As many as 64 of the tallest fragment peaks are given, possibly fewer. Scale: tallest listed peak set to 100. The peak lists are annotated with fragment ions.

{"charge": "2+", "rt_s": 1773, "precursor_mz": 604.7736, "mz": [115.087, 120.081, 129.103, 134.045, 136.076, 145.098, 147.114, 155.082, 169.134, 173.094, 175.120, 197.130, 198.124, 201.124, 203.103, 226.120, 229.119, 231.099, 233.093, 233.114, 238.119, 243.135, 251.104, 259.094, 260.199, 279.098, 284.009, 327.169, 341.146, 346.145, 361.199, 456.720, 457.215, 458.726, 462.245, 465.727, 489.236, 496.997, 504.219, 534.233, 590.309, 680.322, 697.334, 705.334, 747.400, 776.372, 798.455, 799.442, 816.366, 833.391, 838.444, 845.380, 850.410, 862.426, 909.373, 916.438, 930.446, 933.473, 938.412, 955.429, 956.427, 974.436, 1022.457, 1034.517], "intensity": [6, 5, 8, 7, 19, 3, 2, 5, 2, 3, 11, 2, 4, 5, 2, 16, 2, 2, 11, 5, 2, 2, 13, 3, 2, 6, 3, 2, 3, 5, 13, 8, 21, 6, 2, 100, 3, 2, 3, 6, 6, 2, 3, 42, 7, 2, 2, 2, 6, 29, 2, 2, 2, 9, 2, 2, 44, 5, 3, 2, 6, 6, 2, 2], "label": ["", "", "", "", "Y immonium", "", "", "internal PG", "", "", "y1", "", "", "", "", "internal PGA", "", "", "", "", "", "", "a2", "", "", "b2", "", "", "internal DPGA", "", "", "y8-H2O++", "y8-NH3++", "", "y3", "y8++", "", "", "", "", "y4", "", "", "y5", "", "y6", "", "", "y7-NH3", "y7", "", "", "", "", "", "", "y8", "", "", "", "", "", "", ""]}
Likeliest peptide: YDPGADQWTR 98%
Formula: C53H73N15O18; Calculated monoisotopic mass: 1207.5258 Da; Precursor mass error: +5.7 ppm; Bond coverage: 7 of 9; Source protein: Kelch-like protein 34 (KLHL34, Q8N239); Residues: 544-553; Organism: Homo sapiens; Measured neutral mass: 1207.533 Da

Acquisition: Species: Homo sapiens. The digestion used trypsin. The experiment used HCD for fragmentation.